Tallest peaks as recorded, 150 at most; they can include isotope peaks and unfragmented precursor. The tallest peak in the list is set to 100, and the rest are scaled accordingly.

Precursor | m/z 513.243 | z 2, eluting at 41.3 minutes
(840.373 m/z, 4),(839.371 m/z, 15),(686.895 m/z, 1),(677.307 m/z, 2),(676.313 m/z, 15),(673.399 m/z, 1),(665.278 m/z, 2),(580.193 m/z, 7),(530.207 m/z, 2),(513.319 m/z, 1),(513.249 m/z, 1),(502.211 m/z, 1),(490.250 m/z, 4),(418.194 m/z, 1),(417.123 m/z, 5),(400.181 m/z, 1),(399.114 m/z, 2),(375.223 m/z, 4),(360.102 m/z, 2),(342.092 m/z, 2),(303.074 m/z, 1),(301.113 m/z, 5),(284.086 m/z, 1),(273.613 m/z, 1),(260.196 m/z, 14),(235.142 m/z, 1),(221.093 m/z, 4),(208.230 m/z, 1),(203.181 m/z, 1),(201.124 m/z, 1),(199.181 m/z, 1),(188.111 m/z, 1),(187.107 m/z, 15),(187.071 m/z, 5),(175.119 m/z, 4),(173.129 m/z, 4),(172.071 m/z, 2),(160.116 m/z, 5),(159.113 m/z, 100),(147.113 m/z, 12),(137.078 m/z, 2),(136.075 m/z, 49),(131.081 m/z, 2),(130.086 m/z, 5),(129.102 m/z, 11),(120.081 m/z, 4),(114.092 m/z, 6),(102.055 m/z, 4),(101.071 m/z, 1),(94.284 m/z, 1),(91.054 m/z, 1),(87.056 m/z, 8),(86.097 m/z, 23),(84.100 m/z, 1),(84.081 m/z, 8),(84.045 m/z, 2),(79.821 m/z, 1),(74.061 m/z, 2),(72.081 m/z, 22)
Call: SVYGEDDIK, 0.99
PTMs: none; Elemental formula: C44H68N10O18; Cleavages seen: 6 of 8; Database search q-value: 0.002
Identified fragments:
147.113  y_1 +K
260.196  y_2 +I
375.223  y_3 +D
490.250  y_4 +D
676.313  y_6 +GE
839.371  y_7 +Y
187.107  b_2 +SV
129.102  y_1-H2O
130.086  y_1-NH3
159.113  a_2
187.071  internal GE
221.093  internal YG
342.092  internal EDD-H2O
360.102  internal EDD
417.123  internal GEDD
72.081  immonium V
84.045  immonium E-H2O
84.081  immonium K-NH3
86.097  immonium L/I
102.055  immonium E
136.075  immonium Y
137.078  immonium Y isotope
160.116  a_2 isotope
188.111  b_2 isotope
840.373  y_7 isotope

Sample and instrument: Proteolytic enzyme: trypsin. Run on Q Exactive HF.